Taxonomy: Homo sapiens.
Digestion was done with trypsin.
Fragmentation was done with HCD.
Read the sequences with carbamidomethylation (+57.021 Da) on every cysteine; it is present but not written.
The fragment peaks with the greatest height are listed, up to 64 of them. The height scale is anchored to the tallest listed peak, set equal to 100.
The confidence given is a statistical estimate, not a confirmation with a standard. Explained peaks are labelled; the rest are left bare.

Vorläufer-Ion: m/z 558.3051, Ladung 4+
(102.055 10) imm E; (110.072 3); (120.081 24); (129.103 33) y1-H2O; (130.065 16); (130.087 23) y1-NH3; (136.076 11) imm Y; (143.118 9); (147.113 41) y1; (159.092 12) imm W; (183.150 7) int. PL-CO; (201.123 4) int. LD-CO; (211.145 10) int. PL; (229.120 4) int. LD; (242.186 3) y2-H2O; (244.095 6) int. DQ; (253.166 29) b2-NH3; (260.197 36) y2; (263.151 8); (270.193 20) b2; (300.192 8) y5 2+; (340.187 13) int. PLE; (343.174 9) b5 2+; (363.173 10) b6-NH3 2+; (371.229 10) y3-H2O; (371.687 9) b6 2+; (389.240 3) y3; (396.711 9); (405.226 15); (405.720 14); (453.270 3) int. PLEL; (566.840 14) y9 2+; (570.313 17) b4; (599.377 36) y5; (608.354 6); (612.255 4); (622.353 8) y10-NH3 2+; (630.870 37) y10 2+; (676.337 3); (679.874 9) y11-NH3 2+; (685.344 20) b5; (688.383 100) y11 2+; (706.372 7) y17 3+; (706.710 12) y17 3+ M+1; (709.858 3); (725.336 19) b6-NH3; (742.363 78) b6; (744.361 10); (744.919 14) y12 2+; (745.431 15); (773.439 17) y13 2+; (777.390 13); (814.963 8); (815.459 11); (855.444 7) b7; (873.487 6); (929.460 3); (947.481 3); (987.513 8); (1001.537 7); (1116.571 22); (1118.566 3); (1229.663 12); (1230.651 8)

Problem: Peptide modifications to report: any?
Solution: No modifications to list.

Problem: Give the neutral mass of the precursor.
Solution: With 1.00728 as the proton mass, (m/z − 1.00728) × 4 = 2229.191 Da.

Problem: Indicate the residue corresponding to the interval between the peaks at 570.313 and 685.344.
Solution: A gap of 115.031 fits aspartate (D), residue mass 115.027.

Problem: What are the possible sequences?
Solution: IRWNDGLDQYRLTPLELK 99%

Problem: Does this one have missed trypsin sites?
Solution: No cut occurred after R2 and R11, so the count is 2.

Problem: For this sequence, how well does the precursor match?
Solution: Calculated m/z 558.3049 implies an error of +0.3 ppm.